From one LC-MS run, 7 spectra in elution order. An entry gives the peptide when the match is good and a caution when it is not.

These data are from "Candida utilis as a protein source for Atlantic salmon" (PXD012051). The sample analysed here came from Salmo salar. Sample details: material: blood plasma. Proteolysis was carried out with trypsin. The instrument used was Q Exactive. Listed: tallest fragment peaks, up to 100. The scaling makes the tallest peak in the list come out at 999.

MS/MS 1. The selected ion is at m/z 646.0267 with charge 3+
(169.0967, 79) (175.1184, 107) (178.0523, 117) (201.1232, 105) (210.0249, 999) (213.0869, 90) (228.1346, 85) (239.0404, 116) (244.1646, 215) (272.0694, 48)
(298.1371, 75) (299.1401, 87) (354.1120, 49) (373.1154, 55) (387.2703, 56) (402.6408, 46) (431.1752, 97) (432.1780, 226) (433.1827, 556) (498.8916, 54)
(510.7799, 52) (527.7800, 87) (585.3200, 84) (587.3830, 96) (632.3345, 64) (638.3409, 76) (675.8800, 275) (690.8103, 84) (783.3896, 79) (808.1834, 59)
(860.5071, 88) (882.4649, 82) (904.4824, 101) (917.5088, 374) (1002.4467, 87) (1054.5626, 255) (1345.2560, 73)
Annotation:
175.1184	y1
387.2703	y3
587.3830	y5
917.5088	y9
1054.5626	y10
527.7800	y10++
675.8800	y13++
585.3200	b5
Likeliest peptide: KVELDPAKHGGTDTVLVR via the M+1 peak
Certainty: 0.90
Intensity explained: 25%

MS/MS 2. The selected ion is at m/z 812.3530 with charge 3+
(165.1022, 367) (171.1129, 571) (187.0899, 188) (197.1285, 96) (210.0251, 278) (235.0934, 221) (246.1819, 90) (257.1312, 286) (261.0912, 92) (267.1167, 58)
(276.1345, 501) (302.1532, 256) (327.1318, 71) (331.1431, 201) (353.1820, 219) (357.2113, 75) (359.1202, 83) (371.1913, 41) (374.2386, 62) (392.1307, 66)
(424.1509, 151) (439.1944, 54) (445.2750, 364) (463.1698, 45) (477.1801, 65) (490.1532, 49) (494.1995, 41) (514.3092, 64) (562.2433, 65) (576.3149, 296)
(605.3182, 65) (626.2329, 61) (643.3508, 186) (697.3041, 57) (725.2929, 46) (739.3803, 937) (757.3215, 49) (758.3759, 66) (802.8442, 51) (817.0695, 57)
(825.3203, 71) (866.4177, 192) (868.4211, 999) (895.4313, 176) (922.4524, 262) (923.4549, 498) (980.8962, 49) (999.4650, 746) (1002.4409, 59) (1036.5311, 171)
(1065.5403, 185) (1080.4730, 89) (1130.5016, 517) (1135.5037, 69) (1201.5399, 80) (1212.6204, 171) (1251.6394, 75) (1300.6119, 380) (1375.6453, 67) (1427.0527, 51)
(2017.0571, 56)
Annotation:
514.3092	y4
643.3508	y5
758.3759	y6
895.4313	y7
1065.5403	y9
1212.6204	y10
1080.4730	y17++
276.1345	b2
439.1944	b3
1135.5037	y18-H2O++
Likeliest peptide: FQYMDQ[+0.9840]DMYFGLHDERNPK
Certainty: 0.70
Lower-ranked matches: FQYMDQDMYFGLHDERNPK via the M+1 peak [0.20]
The 1 Da shift has two readings: isotope or deamidation.

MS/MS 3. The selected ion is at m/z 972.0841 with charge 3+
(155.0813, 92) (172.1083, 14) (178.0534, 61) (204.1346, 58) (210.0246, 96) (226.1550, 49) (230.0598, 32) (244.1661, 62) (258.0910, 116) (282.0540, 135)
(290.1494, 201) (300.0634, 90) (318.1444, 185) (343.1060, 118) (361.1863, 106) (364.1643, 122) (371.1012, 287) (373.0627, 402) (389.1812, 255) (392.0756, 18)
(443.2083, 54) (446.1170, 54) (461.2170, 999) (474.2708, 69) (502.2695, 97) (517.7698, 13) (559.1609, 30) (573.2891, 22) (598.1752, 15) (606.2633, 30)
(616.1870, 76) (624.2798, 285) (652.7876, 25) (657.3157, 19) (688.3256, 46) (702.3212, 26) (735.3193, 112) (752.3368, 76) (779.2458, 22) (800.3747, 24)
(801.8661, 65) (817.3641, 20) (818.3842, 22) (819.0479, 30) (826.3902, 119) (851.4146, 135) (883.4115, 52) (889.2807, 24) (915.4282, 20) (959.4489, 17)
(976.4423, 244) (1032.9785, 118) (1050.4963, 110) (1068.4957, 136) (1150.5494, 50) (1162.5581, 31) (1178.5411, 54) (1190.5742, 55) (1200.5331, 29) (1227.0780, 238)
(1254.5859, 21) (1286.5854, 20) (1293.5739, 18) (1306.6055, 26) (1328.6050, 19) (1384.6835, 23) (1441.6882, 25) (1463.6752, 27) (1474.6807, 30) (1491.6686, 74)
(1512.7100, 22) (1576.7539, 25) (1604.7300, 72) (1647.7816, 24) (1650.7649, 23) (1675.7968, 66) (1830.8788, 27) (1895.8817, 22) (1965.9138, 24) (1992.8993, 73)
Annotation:
204.1346	y2
364.1643	y3
461.2170	y4
624.2798	y5
752.3368	y6
851.4146	y7
1050.4963	y9
1650.7649	y14
883.4115	y15++
976.4423	y17++
1032.9785	y18++
1068.4957	y19++
1178.5411	y21++
1227.0780	y22++
559.1609	b5
616.1870	b6
779.2458	b7
443.2083	y4-H2O
735.3193	y6-NH3
1576.7539	y13-NH3
373.0627	b3-H2O
598.1752	b6-H2O
155.0813	internal PG
258.0910	internal PC[+57.0215]
318.1444	internal PGY
389.1812	internal QYP
Likeliest peptide: C[+39.9949]SC[+57.0215]APGYALGEDGRQC[+57.0215]VAQVQYPC[+57.0215]GK
Certainty: 0.75

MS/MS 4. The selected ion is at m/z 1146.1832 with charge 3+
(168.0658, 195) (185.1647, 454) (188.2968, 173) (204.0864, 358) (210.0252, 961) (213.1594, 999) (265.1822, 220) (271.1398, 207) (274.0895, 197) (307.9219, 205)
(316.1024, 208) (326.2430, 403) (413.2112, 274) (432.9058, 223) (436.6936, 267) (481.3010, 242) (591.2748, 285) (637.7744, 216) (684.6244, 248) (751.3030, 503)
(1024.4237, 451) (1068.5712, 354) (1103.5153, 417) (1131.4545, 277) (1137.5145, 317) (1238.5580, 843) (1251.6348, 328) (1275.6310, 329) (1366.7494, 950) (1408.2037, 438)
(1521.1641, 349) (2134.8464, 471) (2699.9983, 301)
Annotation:
591.2748	y5
751.3030	y6
1024.4237	y8
1137.5145	y9
1238.5580	y10
213.1594	b2
326.2430	b3
185.1647	a2
Likeliest peptide: VILAESDQFTAKPC[+57.0215]EGC[+57.0215]QYTLC[+57.0215]LC[+57.0215]AEESR via the M+1 peak
Certainty: 0.85
Intensity explained: 34%

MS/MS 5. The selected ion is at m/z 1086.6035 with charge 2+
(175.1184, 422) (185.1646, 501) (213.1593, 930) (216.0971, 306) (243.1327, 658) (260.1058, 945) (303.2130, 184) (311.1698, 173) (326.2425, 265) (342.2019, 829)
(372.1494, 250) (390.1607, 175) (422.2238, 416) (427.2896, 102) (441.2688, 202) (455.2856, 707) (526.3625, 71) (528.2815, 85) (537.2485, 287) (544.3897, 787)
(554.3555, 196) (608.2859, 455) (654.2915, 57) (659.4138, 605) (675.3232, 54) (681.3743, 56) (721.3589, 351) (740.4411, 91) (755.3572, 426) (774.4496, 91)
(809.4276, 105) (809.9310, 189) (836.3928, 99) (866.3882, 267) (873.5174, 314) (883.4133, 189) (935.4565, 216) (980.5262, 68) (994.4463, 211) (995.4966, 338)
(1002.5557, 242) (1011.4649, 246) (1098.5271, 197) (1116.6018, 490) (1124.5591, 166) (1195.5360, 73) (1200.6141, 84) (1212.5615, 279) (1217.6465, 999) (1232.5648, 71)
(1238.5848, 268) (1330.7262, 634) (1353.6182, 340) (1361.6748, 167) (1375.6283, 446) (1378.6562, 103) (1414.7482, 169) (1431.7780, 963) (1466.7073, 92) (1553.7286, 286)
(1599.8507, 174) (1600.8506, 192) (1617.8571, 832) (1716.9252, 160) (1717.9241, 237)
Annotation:
175.1184	y1
303.2130	y2
544.3897	y4
659.4138	y5
774.4496	y6
873.5174	y7
1002.5557	y8
1116.6018	y9
1217.6465	y10
1330.7262	y11
1431.7780	y12
1617.8571	y13
809.4276	y13++
1716.9252	y14
213.1593	b2
326.2425	b3
455.2856	b4
554.3555	b5
740.4411	b6
1200.6141	y10-NH3
1414.7482	y12-NH3
1599.8507	y13-H2O
1600.8506	y13-NH3
185.1646	a2
427.2896	a4
526.3625	a5
216.0971	internal TN
243.1327	internal LE
342.2019	internal VLE
441.2688	internal VLEV
528.2815	internal LEVW
809.9310	y13++ 13C
1717.9241	y14 13C
Likeliest peptide: LVLEVWTLTNEVDDLKKR via the M+1 peak
Certainty: 0.99
Intensity explained: 62%

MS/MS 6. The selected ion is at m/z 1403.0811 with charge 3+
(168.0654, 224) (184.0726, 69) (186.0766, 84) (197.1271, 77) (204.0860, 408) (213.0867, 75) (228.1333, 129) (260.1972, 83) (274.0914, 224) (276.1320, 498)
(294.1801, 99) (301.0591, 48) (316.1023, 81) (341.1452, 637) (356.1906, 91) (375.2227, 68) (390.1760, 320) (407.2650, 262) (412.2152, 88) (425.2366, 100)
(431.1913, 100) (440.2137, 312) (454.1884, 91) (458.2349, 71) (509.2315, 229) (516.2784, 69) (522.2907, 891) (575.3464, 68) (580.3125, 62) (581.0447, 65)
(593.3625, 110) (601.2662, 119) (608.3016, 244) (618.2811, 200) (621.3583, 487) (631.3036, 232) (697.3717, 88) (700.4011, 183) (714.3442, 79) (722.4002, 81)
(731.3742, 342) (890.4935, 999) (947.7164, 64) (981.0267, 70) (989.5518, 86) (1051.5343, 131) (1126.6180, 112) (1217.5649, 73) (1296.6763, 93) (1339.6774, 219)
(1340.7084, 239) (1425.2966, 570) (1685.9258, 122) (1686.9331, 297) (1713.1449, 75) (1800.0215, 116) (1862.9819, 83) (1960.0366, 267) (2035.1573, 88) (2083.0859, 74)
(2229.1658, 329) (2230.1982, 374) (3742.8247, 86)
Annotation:
260.1972	y2
375.2227	y3
575.3464	y5
722.4002	y6
890.4935	y8
989.5518	y9
1126.6180	y10
1685.9258	y15
2229.1658	y20
1425.2966	y26++
276.1320	b2
390.1760	b3
618.2811	b5
731.3742	b6
601.2662	b5-NH3
714.3442	b6-NH3
1339.6774	b12-NH3
1960.0366	b18-NH3
294.1801	internal VPP
341.1452	internal PDQ
356.1906	internal QNI
407.2650	internal PPVI
425.2366	internal PVID
431.1913	internal PAFD
440.2137	internal PDQV
516.2784	internal PAFSI
522.2907	internal PPVID
621.3583	internal PPVIDV
631.3036	internal PAFSID
1686.9331	y15 13C
Likeliest peptide: FQNIDLPDQVSVPPVIDVPAFDLPFTTLHVPAFSIDLK via the M+2 peak
Certainty: 0.90
Intensity explained: 66%

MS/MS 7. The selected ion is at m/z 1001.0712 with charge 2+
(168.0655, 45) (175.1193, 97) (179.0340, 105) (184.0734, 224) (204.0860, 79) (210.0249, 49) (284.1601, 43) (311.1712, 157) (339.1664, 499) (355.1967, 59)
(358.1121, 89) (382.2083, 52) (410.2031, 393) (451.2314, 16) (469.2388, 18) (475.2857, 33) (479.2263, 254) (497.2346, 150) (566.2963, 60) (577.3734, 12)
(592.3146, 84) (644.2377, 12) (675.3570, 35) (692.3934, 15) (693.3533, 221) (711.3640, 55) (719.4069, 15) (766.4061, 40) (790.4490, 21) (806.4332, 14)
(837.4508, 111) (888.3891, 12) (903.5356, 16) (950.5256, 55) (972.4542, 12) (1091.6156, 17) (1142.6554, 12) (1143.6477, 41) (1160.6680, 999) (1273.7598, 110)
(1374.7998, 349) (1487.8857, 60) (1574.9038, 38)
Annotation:
175.1193	y1
566.2963	y4
766.4061	y6
837.4508	y7
950.5256	y8
1160.6680	y10
1273.7598	y11
1374.7998	y12
1487.8857	y13
1574.9038	y14
1142.6554	y10-H2O
1143.6477	y10-NH3
339.1664	b3-NH3
410.2031	b4-NH3
497.2346	b5-NH3
711.3640	b7-NH3
Likeliest peptide: QNLASITLPLIATVYLDR
Certainty: 0.99
Precursor error: -1.4 ppm; Intensity explained: 64%